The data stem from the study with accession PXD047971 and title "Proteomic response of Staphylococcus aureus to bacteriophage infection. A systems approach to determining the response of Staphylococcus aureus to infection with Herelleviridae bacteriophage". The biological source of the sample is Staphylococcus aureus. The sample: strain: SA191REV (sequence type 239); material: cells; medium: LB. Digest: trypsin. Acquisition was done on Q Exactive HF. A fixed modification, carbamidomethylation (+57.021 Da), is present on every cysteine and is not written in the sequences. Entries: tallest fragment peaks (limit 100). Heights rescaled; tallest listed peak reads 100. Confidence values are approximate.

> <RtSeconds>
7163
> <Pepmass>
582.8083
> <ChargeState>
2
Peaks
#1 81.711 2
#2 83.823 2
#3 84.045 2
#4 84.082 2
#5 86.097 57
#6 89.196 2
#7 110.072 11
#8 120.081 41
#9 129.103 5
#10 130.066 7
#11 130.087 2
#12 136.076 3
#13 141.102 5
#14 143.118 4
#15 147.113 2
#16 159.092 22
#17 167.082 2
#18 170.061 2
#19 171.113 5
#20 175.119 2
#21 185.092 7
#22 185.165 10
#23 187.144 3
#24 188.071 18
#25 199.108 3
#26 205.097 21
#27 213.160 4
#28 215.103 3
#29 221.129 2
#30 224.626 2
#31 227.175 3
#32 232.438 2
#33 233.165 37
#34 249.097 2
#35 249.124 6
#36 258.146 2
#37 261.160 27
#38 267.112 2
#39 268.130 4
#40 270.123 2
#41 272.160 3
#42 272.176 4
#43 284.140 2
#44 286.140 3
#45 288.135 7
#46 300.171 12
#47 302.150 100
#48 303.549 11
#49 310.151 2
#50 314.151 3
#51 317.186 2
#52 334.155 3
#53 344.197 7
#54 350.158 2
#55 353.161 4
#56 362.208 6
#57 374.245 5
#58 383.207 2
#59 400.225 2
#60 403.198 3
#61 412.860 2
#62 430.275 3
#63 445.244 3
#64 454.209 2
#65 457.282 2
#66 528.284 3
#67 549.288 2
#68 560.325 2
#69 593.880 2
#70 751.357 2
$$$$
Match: FIIWTTTPW (very strong, 99%)
Mods: none; Calculated monoisotopic mass: 1163.6015 Da; Bond coverage: 6 of 8; Measured neutral mass: 1163.602 Da; Specificity: one end was not made by the enzyme; Stretches of unproven order: F1-I2
Labelled peaks: 86.10 immonium L/I, 120.08 immonium F, 159.09 immonium W, 171.11 internal-TP-28, 199.11 internal-TP, 205.10 y1, 227.18 internal-II, 233.17 a2, 261.16 b2, 270.12 internal-WT-18, 272.18 internal-IW-28, 284.14 y2-18, 288.14 internal-WT, 300.17 internal-IW, 302.15 y2, 374.25 b3, 403.20 y3, 560.33 b4